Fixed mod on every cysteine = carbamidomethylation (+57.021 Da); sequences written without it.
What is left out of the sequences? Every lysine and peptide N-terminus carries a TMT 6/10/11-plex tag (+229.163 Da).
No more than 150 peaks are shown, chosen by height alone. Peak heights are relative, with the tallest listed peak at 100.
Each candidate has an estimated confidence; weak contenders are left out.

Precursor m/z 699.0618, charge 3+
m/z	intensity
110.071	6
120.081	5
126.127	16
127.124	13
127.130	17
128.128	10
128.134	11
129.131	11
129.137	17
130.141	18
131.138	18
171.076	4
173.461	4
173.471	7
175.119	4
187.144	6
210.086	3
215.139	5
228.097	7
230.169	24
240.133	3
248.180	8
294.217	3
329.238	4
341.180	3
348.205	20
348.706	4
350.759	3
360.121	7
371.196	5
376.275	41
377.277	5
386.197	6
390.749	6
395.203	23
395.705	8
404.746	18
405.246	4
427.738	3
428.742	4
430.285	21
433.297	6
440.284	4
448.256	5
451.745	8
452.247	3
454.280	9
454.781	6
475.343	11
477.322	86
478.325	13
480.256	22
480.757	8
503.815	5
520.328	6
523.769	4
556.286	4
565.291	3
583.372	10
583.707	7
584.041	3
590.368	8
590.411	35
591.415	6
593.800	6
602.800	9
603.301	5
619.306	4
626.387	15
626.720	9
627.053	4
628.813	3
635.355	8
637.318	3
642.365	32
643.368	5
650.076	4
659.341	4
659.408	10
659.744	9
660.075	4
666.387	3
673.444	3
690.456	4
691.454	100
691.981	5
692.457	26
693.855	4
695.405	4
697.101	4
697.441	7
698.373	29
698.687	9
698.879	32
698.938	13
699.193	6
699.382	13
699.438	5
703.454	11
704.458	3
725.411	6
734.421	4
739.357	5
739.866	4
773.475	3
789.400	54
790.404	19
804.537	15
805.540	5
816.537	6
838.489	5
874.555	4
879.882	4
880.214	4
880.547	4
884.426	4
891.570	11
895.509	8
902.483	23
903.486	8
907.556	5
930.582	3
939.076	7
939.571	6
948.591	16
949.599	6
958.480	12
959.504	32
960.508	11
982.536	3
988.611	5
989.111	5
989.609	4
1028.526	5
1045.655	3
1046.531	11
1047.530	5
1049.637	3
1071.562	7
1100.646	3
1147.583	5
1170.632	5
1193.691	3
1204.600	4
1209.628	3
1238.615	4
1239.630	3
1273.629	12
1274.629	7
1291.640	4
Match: VTPDM[Oxidation]LGSTGSITITK (prob. 99%)
PTMs: oxidation on M5; Formula: C85[13C]8H161N19[15N]2O30S; Precursor error: -0.6 ppm; Intensity explained: 56%; From protein: Mitochondrial heat shock protein 60-like protein (CTHT_0006080, G0RYB3); Organism: Chaetomium thermophilum
Matched peaks: 126.127: reporter; 127.124: reporter; 127.130: reporter; 128.128: reporter; 128.134: reporter; 129.131: reporter; 129.137: reporter; 130.141: reporter; 131.138: reporter; 187.144: IT-CO internal; 215.139: IT internal; 230.169: intact tag; 329.238: b1; 360.121: PDM[Oxidation] internal; 376.275: y1; 377.277: y1 isotope; 430.285: b2; 477.322: y2; 478.325: y2 isotope; 590.411: y3; 591.415: y3 isotope; 642.365: b4; 643.368: b4 isotope; 673.444: y4-H2O; 691.454: y4; 692.457: y4 isotope; 789.400: b5; 790.404: b5 isotope; 804.537: y5; 805.540: y5 isotope; 838.489: b6-CH4SO; 891.570: y6; 895.509: b7-CH4SO; 902.483: b6; 903.486: b6 isotope; 930.582: y7-H2O; 948.591: y7; 949.599: y7 isotope; 959.504: b7; 960.508: b7 isotope; 982.536: b8-CH4SO; 1028.526: b8-H2O; 1046.531: b8; 1047.530: b8 isotope; 1049.637: y8; 1147.583: b9; 1193.691: y10; 1204.600: b10; 1273.629: b11-H2O; 1274.629: b11-H2O isotope; 1291.640: b11

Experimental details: The biological material was derived from Thermochaetoides thermophila. Sample conditions: strain: CGMCC 3.17990; material: mycelium; medium: CCM medium; time: 3 days growth; temperature: 30, 50 and 55 °C mixed in one TMT set; fraction: 13. Enzyme: trypsin. Instrument: Q Exactive Plus (fragmentation by HCD).